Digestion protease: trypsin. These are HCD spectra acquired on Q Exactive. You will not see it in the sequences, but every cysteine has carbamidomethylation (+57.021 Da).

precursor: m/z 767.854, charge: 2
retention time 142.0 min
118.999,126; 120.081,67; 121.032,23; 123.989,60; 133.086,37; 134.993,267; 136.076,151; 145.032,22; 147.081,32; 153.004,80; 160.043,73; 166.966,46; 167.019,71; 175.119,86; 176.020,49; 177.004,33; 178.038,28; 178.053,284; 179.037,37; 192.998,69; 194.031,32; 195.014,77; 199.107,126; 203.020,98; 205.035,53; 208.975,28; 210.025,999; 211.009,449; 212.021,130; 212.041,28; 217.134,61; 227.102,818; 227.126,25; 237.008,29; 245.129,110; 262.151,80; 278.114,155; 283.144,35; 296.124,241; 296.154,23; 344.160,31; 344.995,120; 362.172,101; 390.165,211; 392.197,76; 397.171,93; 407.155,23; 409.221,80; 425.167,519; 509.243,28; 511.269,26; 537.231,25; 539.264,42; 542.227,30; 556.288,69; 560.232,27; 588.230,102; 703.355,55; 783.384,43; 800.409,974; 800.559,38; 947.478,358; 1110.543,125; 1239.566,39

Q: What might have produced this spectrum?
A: [Gln->pyro-Glu]-QSPEYFPFFFSR (99%)

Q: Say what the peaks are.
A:
120.08  imm(F)
136.08  imm(Y)
175.12  y1
199.11  internal-PE-CO
217.13  internal-FP-CO
227.10  internal-PE
245.13  internal-FP
262.15  y2
278.11  b3-H2O
296.12  b3
390.17  internal-PEY
392.20  y3-NH3
397.17  a4
407.16  b4-H2O
409.22  y3
425.17  b4
537.23  internal-PEYF
539.26  y4-NH3
556.29  y4
560.23  a5
588.23  b5
703.36  y5
783.38  y6-NH3
800.41  y6
947.48  y7
1110.54  y8

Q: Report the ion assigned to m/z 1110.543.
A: m/z 1110.543 = y8; the last 8 residues (YFPFFFSR), charge 1+.

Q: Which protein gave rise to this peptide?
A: Large ribosomal subunit protein uL23m (LtaPh_2509400, A0A640KI00, Leishmania tarentolae), residues 137 to 148.

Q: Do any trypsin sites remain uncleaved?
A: No, none.